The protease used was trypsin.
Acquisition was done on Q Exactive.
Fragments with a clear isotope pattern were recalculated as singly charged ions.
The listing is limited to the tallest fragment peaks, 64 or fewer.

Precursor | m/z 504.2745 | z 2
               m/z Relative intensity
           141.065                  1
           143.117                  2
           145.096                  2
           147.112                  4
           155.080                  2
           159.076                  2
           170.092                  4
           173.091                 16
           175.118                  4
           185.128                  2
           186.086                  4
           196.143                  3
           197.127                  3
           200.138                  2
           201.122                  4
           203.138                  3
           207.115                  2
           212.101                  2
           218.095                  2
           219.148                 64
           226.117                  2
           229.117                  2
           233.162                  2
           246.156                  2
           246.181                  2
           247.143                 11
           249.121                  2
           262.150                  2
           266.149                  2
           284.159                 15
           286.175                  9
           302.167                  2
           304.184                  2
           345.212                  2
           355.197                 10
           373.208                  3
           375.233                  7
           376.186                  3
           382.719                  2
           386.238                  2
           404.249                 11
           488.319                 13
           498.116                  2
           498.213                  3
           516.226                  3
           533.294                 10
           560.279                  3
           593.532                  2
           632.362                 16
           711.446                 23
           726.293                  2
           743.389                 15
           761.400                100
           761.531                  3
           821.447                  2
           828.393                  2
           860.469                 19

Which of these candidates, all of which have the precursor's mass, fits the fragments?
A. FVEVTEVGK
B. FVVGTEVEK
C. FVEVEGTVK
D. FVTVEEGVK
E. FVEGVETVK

C; FVEVEGTVK. The b and y ions that match come to 7 for A, 4 for B, 9 for C, 5 for D and 7 for E.

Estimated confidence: confident, 99%
Interpreted peaks: int(GT-18) = 141.065 | y1 = 147.112 | int(GT) = 159.076 | int(TV) = 201.122 | a2 = 219.148 | int(VE) = 229.117 | y2 = 246.181 | b2 = 247.143 | b3 = 376.186 | y4-18 = 386.238 | y4 = 404.249 | y5 = 533.294 | y6 = 632.362 | y7-18 = 743.389 | y7 = 761.400 | y8 = 860.469